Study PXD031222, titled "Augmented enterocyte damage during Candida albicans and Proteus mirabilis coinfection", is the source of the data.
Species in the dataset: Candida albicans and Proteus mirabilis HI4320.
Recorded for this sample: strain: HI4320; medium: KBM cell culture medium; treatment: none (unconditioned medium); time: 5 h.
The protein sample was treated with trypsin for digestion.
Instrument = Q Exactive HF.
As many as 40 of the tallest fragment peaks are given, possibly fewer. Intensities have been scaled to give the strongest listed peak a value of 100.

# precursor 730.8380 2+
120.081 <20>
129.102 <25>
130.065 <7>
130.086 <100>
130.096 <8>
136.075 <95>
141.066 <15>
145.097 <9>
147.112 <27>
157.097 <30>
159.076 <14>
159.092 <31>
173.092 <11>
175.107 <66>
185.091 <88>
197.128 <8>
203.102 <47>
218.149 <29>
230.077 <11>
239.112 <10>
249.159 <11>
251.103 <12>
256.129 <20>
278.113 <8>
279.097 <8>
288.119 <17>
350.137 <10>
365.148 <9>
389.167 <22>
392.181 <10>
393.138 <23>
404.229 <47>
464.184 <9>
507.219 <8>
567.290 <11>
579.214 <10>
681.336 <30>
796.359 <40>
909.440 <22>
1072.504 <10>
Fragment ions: 147.112 [y_1+ +K], 218.149 [y_2+ +A], 404.229 [y_3+ +W], 567.290 [y_4+ +Y], 681.336 [y_6+ +GG], 796.359 [y_7+ +D], 909.440 [y_8+ +I], 1072.504 [y_9+ +Y], 203.102 [b_2+ +TT], 389.167 [b_4+ +AD], 129.102 [y_1-H2O+], 130.086 [y_1-NH3+], 185.091 [b_2-H2O+], 256.129 [b_3-H2O+], 175.107 [a_2+], 145.097 [int. TA-CO], 173.092 [int. TA], 230.077 [int. DGG], 251.103 [int. DY-CO], 278.113 [int. GGY], 279.097 [int. DY], 288.119 [int. TAD], 392.181 [int. DYI], 393.138 [int. DGGY], 136.075 [immonium Y], 159.092 [immonium W]
Leading candidate: TTADYIDGGYWAK, probability 99%
Modifications: none
Formula: C67H93N15O22
Monoisotopic mass: 1459.6620 Da
Precursor error: -0.4 ppm
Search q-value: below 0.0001
Source protein: Phosphoserine aminotransferase (serC, B4ET24)
Residues: 92-104
Neutral mass: 1459.661 Da
Residues whose order the peaks leave open: A3-D4